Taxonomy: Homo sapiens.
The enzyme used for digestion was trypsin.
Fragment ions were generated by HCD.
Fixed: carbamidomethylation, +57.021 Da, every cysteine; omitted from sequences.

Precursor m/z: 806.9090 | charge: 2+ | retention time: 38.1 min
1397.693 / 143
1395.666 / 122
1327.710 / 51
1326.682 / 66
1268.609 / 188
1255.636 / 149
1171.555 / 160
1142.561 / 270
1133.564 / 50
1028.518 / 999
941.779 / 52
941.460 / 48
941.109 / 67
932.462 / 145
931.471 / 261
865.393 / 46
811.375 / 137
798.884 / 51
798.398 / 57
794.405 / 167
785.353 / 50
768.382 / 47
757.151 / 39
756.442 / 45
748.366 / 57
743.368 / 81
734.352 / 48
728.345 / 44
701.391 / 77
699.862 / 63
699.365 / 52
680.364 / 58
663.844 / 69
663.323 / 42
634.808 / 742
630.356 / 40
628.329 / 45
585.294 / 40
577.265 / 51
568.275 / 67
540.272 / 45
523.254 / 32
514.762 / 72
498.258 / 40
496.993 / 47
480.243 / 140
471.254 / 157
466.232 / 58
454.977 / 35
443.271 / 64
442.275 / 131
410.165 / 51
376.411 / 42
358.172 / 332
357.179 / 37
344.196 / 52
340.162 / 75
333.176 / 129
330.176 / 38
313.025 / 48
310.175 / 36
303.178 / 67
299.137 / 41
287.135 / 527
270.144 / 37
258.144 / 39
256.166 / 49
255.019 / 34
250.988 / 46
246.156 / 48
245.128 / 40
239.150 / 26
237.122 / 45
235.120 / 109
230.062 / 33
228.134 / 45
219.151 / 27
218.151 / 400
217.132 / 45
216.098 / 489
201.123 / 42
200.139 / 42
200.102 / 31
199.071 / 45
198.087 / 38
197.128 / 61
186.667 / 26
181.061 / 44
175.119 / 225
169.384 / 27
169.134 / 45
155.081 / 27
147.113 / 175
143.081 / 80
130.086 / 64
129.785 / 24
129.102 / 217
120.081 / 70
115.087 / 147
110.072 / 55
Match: SQAALNPHNTVFDAK
Reliability: 99%
PTMs: none
Molecular formula: C70H109N21O23
Precursor error: +1.8 ppm
Share of listed intensity explained: 60%
Bond coverage: 12 of 14
Neutral mass: 1611.803 Da
Assignments:
147.113  y1+
218.151  y2+
333.176  y3+
480.243  y4+
680.364  y6+
794.405  y7+
931.471  y8+
466.232  y8++
1028.518  y9+
514.762  y9++
1142.561  y10+
1255.636  y11+
628.329  y11++
1326.682  y12+
663.844  y12++
699.365  y13++
216.098  b2+
287.135  b3+
358.172  b4+
471.254  b5+
585.294  b6+
1133.564  b11+
1395.666  b13+
129.102  y1-H2O+
130.086  y1-NH3+
200.139  y2-H2O+
201.123  y2-NH3+
198.087  b2-H2O+
199.071  b2-NH3+
340.162  b4-H2O+
568.275  b6-NH3+
330.176  a4+
798.398  precursor-NH3++
115.087  int AA-CO
143.081  int AA
200.102  int QA
228.134  int LN
235.120  int PH
256.166  int AAL
110.072  imm H
120.081  imm F
219.151  y2+ M+1
699.862  y13++ M+1